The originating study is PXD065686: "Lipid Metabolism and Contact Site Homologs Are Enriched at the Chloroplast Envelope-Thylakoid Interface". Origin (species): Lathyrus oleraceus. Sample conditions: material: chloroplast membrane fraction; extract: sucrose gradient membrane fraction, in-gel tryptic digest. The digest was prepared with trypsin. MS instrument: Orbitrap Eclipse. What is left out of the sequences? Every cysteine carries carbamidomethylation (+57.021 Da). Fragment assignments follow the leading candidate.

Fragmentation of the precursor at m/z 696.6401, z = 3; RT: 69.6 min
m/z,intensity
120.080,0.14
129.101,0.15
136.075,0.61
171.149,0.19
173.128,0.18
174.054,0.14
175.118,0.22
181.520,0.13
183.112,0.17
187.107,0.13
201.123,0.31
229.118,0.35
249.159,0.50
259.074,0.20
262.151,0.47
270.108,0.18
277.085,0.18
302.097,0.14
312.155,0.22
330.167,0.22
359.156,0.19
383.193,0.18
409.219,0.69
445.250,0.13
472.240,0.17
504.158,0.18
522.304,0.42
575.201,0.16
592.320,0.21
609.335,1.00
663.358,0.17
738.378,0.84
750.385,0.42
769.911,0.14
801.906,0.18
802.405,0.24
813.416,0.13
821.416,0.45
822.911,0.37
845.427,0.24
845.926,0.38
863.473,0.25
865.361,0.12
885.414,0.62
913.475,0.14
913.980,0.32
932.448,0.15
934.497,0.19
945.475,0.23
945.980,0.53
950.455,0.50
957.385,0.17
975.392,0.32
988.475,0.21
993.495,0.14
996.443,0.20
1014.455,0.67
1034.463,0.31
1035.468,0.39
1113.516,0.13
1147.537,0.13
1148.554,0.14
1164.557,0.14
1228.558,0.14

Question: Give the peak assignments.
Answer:
* 175.12 = y1 +R
* 262.15 = y2 +S
* 409.22 = y3 +F
* 522.30 = y4 +L
* 609.34 = y5 +S
* 738.38 = y6 +E
* 885.41 = y7 +M[+15.9949]
* 1014.46 = y8 +E
* 1113.52 = y9 +V
* 1228.56 = y10 +D
* 229.12 = b2 +LD
* 330.17 = b3 +T
* 472.24 = b5 +AA
* 975.39 = b10
* 821.42 = y7-CH4SO
* 950.46 = y8-CH4SO
* 996.44 = y8-H2O
* 1164.56 = y10-CH4SO
* 312.16 = b3-H2O
* 383.19 = b4-H2O
* 957.39 = b10-H2O
* 201.12 = a2
* 259.07 = internal EM[+15.9949]-H2O
* 277.09 = internal EM[+15.9949]
* 302.10 = internal DGE
* 359.16 = internal DTAA
* 120.08 = imm(F)

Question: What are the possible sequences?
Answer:
- LDTAASDGEDVEM[+15.9949]ESLFSR [99%]
Likely interfering peptide: VSDRDM[+15.9949]DM[+15.9949]LELSAFGNVR [z=3] - b2 187.11, y4 445.25, y5 592.32, y6 663.36, y7 750.39, y8 863.47